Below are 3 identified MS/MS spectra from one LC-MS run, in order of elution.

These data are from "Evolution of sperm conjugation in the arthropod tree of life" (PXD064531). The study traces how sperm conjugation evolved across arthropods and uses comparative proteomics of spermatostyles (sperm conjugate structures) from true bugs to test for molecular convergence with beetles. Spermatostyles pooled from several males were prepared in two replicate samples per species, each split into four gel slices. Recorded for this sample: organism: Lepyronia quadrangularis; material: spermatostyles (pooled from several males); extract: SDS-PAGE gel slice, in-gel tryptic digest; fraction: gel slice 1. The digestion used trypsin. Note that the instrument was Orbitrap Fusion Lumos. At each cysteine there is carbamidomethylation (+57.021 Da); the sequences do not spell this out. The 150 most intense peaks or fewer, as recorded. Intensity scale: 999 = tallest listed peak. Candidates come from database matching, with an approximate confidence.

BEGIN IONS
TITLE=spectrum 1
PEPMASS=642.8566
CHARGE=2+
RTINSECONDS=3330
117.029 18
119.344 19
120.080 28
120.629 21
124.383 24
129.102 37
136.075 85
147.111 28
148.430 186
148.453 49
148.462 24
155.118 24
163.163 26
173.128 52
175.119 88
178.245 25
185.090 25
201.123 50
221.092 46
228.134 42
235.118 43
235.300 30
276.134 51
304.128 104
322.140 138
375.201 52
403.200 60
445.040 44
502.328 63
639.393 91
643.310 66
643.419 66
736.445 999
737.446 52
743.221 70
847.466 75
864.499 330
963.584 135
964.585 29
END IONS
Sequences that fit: {"YGTVQPHTLIR": 0.99}
Modified residues: none; Precursor error: +0.0 ppm
Fragment matches: 136.075 -> imm. Y; 173.128 -> internal-TV-CO; 175.119 -> y1; 201.123 -> internal-TV; 221.092 -> b2; 228.134 -> internal-VQ; 235.118 -> internal-PH; 304.128 -> b3-H2O; 322.140 -> b3; 403.200 -> b4-H2O; 639.393 -> y5; 736.445 -> y6; 737.446 -> y6 13C; 864.499 -> y7

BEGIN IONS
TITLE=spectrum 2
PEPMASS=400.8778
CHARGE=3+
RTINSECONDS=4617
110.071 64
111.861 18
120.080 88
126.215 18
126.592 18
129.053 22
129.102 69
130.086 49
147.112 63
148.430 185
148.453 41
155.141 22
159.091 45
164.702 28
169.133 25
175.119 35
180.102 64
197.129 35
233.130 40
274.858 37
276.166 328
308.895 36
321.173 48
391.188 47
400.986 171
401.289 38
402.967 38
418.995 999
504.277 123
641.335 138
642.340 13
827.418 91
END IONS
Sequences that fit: {"IM(+15.99)LWHLDTR": 0.99}
Modified residues: oxidation on M2; Precursor error: -0.5 ppm
Fragment matches: 110.071 -> imm. H; 159.091 -> imm. W; 175.119 -> y1; 197.129 -> b2-CH4SO; 233.130 -> a2; 276.166 -> y2; 321.173 -> y5²⁺; 391.188 -> y3; 504.277 -> y4; 641.335 -> y5; 642.340 -> y5 13C; 827.418 -> y6

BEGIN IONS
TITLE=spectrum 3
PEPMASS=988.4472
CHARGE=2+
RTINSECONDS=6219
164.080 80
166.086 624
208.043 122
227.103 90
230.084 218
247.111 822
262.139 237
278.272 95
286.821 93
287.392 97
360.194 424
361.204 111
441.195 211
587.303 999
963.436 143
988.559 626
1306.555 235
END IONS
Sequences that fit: {"VM(+15.99)IYFLDDMNMPEVDK": 0.90}
Modified residues: oxidation on M2; Precursor error: +1.1 ppm
Fragment matches: 227.103 -> internal-PE; 247.111 -> b2; 262.139 -> y2; 360.194 -> b3; 361.204 -> y3; 441.195 -> internal-PEVD; 587.303 -> y5; 963.436 -> y8; 1306.555 -> y11